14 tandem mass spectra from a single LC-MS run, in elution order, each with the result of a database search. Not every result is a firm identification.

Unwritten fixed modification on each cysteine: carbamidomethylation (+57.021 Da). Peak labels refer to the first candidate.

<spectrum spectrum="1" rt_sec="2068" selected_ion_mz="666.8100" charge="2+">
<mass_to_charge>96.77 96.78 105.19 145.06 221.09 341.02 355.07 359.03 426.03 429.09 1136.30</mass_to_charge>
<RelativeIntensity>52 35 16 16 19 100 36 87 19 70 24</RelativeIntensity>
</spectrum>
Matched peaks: -
Proposed sequence: no peptide assigned

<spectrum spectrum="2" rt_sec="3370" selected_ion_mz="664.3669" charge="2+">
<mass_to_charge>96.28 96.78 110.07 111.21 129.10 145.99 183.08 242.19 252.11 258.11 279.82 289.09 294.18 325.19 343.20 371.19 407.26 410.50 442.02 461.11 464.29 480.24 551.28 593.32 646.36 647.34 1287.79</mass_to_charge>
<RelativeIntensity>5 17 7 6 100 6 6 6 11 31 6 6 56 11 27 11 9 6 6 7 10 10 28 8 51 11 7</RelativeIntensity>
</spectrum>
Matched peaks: 129.10 is y1-H2O; 480.24 is b4; 551.28 is b5; 646.36 is b6-H2O; 647.34 is b6-NH3
Proposed sequence: KTSYALPSGIYK (prob. 60%)

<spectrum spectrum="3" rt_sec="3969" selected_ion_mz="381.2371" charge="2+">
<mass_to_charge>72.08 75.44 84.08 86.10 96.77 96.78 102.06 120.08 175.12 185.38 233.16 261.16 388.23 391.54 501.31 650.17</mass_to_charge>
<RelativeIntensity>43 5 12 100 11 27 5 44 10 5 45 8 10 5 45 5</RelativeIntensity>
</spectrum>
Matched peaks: -
Proposed sequence: no confident match

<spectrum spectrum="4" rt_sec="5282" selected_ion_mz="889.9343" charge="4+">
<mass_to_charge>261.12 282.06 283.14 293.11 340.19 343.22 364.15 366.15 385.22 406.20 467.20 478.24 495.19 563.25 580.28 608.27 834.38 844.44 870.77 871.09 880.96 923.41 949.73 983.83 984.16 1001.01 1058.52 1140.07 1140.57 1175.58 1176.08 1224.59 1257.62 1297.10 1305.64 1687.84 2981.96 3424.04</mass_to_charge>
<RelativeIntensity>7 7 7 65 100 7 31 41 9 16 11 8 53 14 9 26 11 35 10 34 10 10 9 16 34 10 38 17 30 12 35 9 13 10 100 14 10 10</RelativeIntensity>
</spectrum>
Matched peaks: 261.12 is internal PY; 293.11 is internal YE; 340.19 is internal ELP; 364.15 is internal AYE; 366.15 is b3; 385.22 is y3; 406.20 is internal YEL; 467.20 is a4; 495.19 is b4; 580.28 is a5; 608.27 is b5; 834.38 is b7; 844.44 is y14²⁺; 870.77 is y22³⁺; 983.83 is y25³⁺; 984.16 is y25³⁺ iso1; 1001.01 is y17²⁺; 1058.52 is y18²⁺; 1140.07 is y19²⁺; 1140.57 is y19²⁺ iso1; 1175.58 is y20²⁺; 1305.64 is y22²⁺; 1687.84 is y14
Proposed sequence: MAYELPELPYAYDALEPHIDKETMTIHHTK (prob. 90%)
Calculated mass: 3555.7054 Da | Matched intensity: 78%

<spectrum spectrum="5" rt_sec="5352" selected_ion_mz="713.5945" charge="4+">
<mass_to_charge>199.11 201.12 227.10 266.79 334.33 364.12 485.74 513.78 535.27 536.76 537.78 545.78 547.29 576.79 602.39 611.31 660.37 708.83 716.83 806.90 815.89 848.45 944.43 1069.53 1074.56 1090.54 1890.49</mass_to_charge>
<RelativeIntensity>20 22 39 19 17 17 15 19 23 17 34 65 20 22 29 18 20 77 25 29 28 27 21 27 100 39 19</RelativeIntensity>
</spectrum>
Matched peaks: 199.11 is internal PE-CO; 201.12 is internal VT; 227.10 is internal PE; 485.74 is b8²⁺; 535.27 is b9²⁺; 537.78 is y10²⁺; 576.79 is b10-H2O²⁺; 602.39 is y6; 708.83 is b12²⁺; 806.90 is b14-H2O²⁺; 815.89 is b14²⁺; 848.45 is y8; 1069.53 is b9; 1074.56 is y10
Proposed sequence: YKEHSPDLVTMDITM[+15.9949]PEMDGITALK (prob. 55%) or YKEHSPDLVTMDITMPEM[+15.9949]DGITALK (prob. 30%)

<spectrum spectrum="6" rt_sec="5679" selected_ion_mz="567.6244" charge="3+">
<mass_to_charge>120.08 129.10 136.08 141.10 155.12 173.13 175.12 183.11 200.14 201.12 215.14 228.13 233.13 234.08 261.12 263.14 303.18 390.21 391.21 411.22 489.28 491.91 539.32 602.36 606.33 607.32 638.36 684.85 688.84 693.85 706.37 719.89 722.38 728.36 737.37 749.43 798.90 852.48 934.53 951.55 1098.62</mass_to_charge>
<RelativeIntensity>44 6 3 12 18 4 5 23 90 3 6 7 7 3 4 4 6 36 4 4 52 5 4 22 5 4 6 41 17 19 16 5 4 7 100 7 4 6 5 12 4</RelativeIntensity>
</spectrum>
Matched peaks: -
Proposed sequence: unknown

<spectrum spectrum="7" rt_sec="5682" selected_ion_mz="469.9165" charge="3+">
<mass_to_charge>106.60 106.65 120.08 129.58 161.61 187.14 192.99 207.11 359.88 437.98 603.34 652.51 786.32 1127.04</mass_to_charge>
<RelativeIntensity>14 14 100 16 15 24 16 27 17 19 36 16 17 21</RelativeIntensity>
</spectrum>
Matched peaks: -
Proposed sequence: unknown

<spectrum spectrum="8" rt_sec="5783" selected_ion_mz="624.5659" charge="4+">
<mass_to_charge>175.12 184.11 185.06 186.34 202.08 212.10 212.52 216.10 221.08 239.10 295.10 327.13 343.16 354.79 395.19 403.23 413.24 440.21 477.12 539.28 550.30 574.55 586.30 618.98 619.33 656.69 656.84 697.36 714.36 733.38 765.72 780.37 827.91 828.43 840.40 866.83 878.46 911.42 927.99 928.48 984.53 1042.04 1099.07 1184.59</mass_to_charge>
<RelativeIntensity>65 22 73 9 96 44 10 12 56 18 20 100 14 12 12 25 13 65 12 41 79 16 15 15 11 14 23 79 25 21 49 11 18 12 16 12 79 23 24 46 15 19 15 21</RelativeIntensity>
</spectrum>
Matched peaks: 175.12 is y1; 184.11 is internal NP-CO; 185.06 is b2-NH3; 202.08 is b2; 212.10 is internal NP; 216.10 is internal TN; 327.13 is internal PND; 343.16 is internal NDL; 403.23 is y3; 413.24 is y6²⁺; 440.21 is internal PNDL; 539.28 is internal PNDLV; 550.30 is y4; 618.98 is y15³⁺; 656.69 is y16³⁺; 656.84 is y10²⁺; 697.36 is y5; 714.36 is y11²⁺; 827.91 is y13²⁺; 878.46 is y14²⁺; 927.99 is y15²⁺; 928.48 is y15²⁺ iso1; 984.53 is y16²⁺; 1042.04 is y17²⁺; 1099.07 is y18²⁺; 1184.59 is y9
Proposed sequence: SNPNDLVTNIDKETEKFFIDR (prob. 99%)
Calculated mass: 2494.2340 Da | Matched intensity: 76%

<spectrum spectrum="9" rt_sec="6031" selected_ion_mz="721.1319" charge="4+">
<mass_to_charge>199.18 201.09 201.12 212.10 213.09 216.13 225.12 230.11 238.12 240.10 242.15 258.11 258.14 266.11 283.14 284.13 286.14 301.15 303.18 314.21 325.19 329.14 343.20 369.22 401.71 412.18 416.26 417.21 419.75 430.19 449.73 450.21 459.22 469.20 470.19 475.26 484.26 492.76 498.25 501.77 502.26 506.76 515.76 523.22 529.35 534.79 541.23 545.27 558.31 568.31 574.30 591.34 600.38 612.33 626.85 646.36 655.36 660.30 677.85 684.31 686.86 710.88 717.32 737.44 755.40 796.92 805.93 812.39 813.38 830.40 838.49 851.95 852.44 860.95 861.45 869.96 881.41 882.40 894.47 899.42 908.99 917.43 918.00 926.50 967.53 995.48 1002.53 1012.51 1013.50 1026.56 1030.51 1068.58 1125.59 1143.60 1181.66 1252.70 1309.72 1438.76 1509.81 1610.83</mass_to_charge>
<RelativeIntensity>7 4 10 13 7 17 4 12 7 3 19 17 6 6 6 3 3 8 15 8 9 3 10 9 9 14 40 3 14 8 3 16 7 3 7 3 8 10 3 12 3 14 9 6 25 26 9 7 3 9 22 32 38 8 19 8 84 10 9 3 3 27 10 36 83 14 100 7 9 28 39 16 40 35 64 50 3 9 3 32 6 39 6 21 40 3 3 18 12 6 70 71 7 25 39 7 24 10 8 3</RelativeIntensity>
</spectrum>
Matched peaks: -
Proposed sequence: no confident match

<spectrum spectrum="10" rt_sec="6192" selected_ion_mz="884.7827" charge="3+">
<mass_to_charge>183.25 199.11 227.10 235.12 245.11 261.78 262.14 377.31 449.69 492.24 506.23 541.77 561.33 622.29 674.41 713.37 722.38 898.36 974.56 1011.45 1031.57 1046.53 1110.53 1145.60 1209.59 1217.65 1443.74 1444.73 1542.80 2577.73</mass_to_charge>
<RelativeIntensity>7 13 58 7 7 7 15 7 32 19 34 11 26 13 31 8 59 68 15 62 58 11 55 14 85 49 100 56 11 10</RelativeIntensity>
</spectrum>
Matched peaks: 199.11 is internal PE-CO; 227.10 is internal PE; 245.11 is y2-NH3; 262.14 is y2; 449.69 is b8²⁺; 506.23 is b9²⁺; 561.33 is y5; 622.29 is b6; 674.41 is y6; 713.37 is y13-H2O²⁺; 722.38 is y13²⁺; 898.36 is b8; 974.56 is y9; 1011.45 is b9; 1031.57 is y10; 1046.53 is b19²⁺; 1110.53 is b10; 1145.60 is b11-CH4SO; 1209.59 is b11; 1217.65 is y11; 1443.74 is y13; 1542.80 is y14
Proposed sequence: AGNEHLEM[+15.9949]IVVPEWGSNVISLVDK (prob. 90%)
Calculated mass: 2651.3265 Da | Matched intensity: 87%

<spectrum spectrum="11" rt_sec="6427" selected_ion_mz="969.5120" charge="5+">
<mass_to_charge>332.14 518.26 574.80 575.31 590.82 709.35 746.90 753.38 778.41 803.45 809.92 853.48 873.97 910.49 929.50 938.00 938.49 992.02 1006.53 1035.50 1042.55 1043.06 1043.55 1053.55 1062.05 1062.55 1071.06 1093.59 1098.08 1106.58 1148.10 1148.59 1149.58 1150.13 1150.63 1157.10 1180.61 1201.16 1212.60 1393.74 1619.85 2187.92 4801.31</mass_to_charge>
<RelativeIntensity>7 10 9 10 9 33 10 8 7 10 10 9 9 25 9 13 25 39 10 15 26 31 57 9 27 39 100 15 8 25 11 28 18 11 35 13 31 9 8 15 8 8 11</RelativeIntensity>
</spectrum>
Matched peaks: -
Proposed sequence: not identified

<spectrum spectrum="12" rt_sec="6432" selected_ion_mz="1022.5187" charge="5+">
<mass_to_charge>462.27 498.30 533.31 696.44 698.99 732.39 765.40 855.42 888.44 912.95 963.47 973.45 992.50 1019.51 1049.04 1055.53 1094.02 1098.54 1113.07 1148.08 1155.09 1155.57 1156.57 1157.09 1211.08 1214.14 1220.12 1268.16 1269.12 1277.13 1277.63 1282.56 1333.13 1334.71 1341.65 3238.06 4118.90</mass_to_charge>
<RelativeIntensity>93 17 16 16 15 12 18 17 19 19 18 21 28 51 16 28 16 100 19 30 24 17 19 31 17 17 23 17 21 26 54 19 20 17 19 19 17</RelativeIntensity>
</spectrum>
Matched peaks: -
Proposed sequence: no reliable match

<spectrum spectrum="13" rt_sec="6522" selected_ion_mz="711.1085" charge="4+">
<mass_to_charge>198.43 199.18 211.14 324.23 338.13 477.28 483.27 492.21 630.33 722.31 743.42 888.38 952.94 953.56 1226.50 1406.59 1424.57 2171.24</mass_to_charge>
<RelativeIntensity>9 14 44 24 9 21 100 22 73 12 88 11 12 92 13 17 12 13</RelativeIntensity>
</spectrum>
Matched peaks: 211.14 is internal IP; 324.23 is internal IPI; 338.13 is b3-H2O; 477.28 is y8²⁺; 483.27 is y4; 630.33 is y5; 743.42 is y6; 888.38 is b16²⁺; 953.56 is y8; 1226.50 is b11-H2O
Proposed sequence: EPETAESFHDTPTLYGIPILFPPNR (prob. 60%)

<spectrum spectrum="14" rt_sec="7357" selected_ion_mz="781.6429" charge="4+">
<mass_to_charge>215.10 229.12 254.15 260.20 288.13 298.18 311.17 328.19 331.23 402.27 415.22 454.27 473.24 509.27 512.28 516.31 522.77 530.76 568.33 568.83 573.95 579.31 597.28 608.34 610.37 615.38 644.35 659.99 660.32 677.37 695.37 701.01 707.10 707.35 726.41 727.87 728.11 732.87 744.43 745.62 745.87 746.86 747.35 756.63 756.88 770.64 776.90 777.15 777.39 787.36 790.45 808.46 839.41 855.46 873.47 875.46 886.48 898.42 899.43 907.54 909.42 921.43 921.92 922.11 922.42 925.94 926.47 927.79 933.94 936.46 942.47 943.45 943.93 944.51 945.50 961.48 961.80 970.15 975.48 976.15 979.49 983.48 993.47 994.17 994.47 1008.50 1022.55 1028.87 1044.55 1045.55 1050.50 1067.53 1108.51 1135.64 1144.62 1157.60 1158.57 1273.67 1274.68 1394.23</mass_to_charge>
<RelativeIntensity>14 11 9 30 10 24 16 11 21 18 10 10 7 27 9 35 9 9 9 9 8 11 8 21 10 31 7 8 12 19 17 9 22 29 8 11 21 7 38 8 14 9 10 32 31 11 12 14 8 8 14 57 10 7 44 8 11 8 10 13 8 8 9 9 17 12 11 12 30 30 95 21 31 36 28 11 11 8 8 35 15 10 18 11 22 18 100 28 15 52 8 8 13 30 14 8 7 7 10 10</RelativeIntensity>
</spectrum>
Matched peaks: -
Proposed sequence: not identified

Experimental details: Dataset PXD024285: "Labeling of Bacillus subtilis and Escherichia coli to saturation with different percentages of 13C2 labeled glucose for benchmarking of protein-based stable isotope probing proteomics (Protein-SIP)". The study's record names Escherichia coli and Bacillus subtilis subsp. subtilis 6051-HGW. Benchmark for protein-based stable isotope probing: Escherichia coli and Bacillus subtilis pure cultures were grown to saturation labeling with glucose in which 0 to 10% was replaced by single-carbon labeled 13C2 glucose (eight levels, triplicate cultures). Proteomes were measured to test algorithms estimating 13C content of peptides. Experimental condition: strain: ATCC 6051; material: cells; medium: Bacillus minimal medium with glucose; treatment: glucose-2-13C labeling; dose: 0% 13C2 glucose (natural abundance). Digestion: trypsin. Mass spectrometer Q Exactive Plus, fragmentation HCD.